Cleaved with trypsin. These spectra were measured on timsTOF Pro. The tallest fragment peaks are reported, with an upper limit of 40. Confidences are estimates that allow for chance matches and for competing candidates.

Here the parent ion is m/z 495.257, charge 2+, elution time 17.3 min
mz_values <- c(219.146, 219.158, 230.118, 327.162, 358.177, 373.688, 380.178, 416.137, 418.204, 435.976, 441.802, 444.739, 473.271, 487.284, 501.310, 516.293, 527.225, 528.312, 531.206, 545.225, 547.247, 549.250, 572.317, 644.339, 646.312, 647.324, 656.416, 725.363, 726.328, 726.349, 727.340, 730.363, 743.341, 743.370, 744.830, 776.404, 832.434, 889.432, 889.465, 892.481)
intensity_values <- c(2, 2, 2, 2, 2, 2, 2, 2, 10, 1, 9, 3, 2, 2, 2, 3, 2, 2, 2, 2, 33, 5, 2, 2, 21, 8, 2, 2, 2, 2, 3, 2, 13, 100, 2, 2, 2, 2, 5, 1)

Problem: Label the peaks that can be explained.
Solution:
418.204: y3
547.247: y4
646.312: y5
743.370: y6
725.363: y6-18
726.349: y6-17
219.146: a2

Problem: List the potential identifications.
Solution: FVPVENER
Est. probability: 99%
Next best: none in contention

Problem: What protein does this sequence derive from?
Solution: 6-phosphogluconolactonase (pgl, Q578Q8), residues 72 to 79.

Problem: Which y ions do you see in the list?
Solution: y3, y4, y5 and y6.